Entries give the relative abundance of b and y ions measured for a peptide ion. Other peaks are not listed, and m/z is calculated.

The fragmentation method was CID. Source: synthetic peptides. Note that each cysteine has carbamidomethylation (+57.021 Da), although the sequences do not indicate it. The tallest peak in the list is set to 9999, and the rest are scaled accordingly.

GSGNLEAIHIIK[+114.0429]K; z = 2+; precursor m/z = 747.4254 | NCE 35
(316.125,500) "b4"; (389.251,7099) "y2"; (429.209,1400) "b5"; (433.285,200) "y6++"
(440.220,300) "b9++"; (468.803,500) "y7++"; (496.762,300) "b10++"; (502.335,6699) "y3"
(533.324,600) "y8++"; (553.304,200) "b11++"; (558.252,800) "b6"; (589.866,2199) "y9++"
(615.419,5297) "y4"; (629.289,800) "b7"; (646.888,2400) "y10++"; (674.373,4199) "b12++"
(675.399,3200) "y11++"; (718.915,1800) "y12++"; (752.478,4799) "y5"; (865.562,6401) "y6"
(879.432,4299) "b9"; (936.599,9999) "y7"; (992.516,6000) "b10"; (1065.641,8398) "y8"
(1105.600,8100) "b11"; (1178.726,1500) "y9"; (1292.769,200) "y10"; (1347.738,3200) "b12"
(1349.790,200) "y11"

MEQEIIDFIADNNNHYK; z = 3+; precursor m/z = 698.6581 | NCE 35
(261.090,900) "b2"; (310.176,100) "y2"; (389.149,500) "b3"; (395.186,100) "y6++"
(452.699,100) "y7++"; (488.218,200) "y8++"; (518.192,500) "b4"; (561.278,100) "y4"
(618.294,600) "y10++"; (631.276,500) "b5"; (675.321,800) "y5"; (732.349,3701) "y12++"
(744.360,200) "b6"; (789.364,2700) "y6"; (853.413,3601) "y14++"; (859.387,200) "b7"
(892.899,100) "b15++"; (904.391,300) "y7"; (917.442,9999) "y15++"; (974.431,400) "b16++"
(975.428,500) "y8"; (981.963,3100) "y16++"; (1006.455,200) "b8"; (1088.512,100) "y9"

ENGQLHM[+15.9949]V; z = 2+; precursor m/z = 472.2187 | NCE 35
(244.093,862) "b2"; (265.122,1379) "y2"; (301.114,172) "b3"; (322.165,690) "y5++"
(350.676,2241) "y6++"; (402.181,9999) "y3"; (407.697,690) "y7++"; (413.679,4138) "b7++"
(429.173,517) "b4"; (515.265,9828) "y4"; (542.257,345) "b5"; (643.323,1034) "y5"
(679.316,345) "b6"; (700.345,3103) "y6"; (826.351,1897) "b7"

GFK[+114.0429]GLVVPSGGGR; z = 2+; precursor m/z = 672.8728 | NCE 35
(315.172,100) "y7++"; (346.183,100) "y4"; (433.215,200) "y5"; (447.235,2300) "b3"
(504.257,300) "b4"; (530.268,9999) "y6"; (570.828,2300) "y11++"; (617.341,1500) "b5"
(629.337,3999) "y7"; (644.362,600) "y12++"; (716.409,2199) "b6"; (728.405,2600) "y8"
(815.477,4899) "b7"; (841.489,600) "y9"; (898.510,3701) "y10"; (912.530,100) "b8"
(999.562,100) "b9"

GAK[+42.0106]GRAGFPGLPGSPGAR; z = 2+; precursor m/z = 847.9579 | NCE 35
(299.171,700) "b3"; (303.178,100) "y3"; (356.193,400) "b4"; (400.230,1899) "y4"
(442.741,400) "b9++"; (454.751,500) "y10++"; (471.251,500) "b10++"; (487.262,700) "y5"
(512.294,1400) "b5"; (528.285,300) "y11++"; (544.284,1700) "y6"; (556.796,200) "y12++"
(576.320,200) "b12++"; (583.331,600) "b6"; (592.315,200) "y13++"; (604.830,300) "b13++"
(640.353,600) "b7"; (641.337,7699) "y7"; (648.346,300) "b14++"; (670.365,500) "y14++"
(696.873,300) "b15++"; (698.876,1000) "y15++"; (725.383,300) "b16++"; (754.421,2900) "y8"
(760.902,800) "b17++"; (783.929,1700) "y16++"; (787.421,3401) "b8"; (811.442,1600) "y9"
(819.447,1400) "y17++"; (884.474,700) "b9"; (908.495,9999) "y10"; (941.495,1100) "b10"
(1054.579,7997) "b11"; (1055.563,3401) "y11"; (1112.585,3501) "y12"; (1151.632,900) "b12"
(1183.622,4099) "y13"; (1208.653,1000) "b13"; (1295.686,3000) "b14"; (1392.738,100) "b15"
(1449.760,500) "b16"; (1520.797,2500) "b17"; (1566.850,100) "y16"

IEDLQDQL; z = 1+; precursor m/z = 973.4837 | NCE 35
(358.161,900) "b3"; (375.187,100) "y3"; (471.245,900) "b4"; (503.246,1400) "y4"
(599.304,3300) "b5"; (616.330,700) "y5"; (714.330,7499) "b6"; (731.357,2500) "y6"
(842.389,9999) "b7"; (860.400,300) "y7"

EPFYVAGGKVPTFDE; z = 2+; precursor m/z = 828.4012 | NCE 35
(263.087,300) "y2"; (374.171,200) "b3"; (410.156,700) "y3"; (510.753,100) "y10++"
(511.203,200) "y4"; (537.234,400) "b4"; (560.288,200) "y11++"; (608.256,9999) "y5"
(623.827,100) "b12++"; (636.303,800) "b5"; (641.819,300) "y12++"; (697.361,1200) "b13++"
(707.325,2900) "y6"; (715.354,700) "y13++"; (754.875,2199) "b14++"; (763.880,900) "y14++"
(764.361,600) "b7"; (835.420,300) "y7"; (892.441,1600) "y8"; (949.463,6699) "y9"
(1020.500,6699) "y10"; (1048.546,4599) "b10"; (1119.568,2300) "y11"; (1145.599,100) "b11"
(1246.647,300) "b12"; (1282.631,600) "y12"; (1393.715,300) "b13"; (1429.700,100) "y13"

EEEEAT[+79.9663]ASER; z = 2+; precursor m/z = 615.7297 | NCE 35
(175.119,1041) "y1"; (259.092,2083) "b2"; (304.162,2708) "y2"; (322.126,833) "y5++"
(388.135,833) "b3"; (391.194,9999) "y3"; (462.231,4791) "y4"; (486.687,4165) "y8++"
(517.178,3751) "b4"; (551.208,833) "y9++"; (588.215,2708) "b5"; (643.245,4791) "y5"
(714.282,7710) "y6"; (840.266,1041) "b7"; (843.324,3125) "y7"; (927.298,1250) "b8"
(972.367,833) "y8"; (1056.340,1041) "b9"